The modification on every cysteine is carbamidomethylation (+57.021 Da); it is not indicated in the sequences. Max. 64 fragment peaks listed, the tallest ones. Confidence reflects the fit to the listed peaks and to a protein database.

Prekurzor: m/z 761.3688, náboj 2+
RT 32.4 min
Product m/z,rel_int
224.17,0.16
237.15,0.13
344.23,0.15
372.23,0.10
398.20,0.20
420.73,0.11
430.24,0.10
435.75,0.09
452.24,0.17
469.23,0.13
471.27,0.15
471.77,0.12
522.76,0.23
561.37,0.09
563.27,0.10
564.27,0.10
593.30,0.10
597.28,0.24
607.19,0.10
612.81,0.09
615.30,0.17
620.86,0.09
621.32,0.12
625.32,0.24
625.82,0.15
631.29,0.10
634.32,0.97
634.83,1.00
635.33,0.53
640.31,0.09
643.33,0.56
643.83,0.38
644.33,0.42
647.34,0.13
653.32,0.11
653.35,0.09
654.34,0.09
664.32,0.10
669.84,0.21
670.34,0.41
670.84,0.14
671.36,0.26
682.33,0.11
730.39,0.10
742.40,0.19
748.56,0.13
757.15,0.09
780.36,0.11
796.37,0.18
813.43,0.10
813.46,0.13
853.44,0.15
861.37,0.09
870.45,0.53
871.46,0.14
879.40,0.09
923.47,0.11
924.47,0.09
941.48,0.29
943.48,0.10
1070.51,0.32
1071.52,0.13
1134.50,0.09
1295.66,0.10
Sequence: QLFGPQAQAENTAF (confidence 0.90)
Explained intensity: 37%
Bond coverage: 6 of 13
From protein: Retinaldehyde-binding protein 1 (RLBP1, P12271)
Position in protein: 304-317
Taxon: Homo sapiens
Measured neutral mass: 1520.723 Da
Peptide ends: one end was not made by the enzyme
Fragment annotation: y6-18 = 634.32; a6 = 643.33; b8 = 870.45; b10 = 1070.51; b9 = 941.48; b6 = 671.36; b7 = 742.40; y4 = 452.24; b2-18 = 224.17; b8-17 = 853.44; b8 M+1 = 871.46; b10 M+1 = 1071.52; y2 = 237.15; y7 = 780.36; b9-18 = 923.47; b6-18 = 653.32; y5-17 = 564.27; b3-17 = 372.23; y5-18 = 563.27

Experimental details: The sample under study is from Homo sapiens. Sample conditions: material: neural retina; clinical group: healthy (no visual impairment). Protein digestion was performed with chymotrypsin. Acquired on timsTOF Pro 2. Fragment tolerance: 0.5 m/z.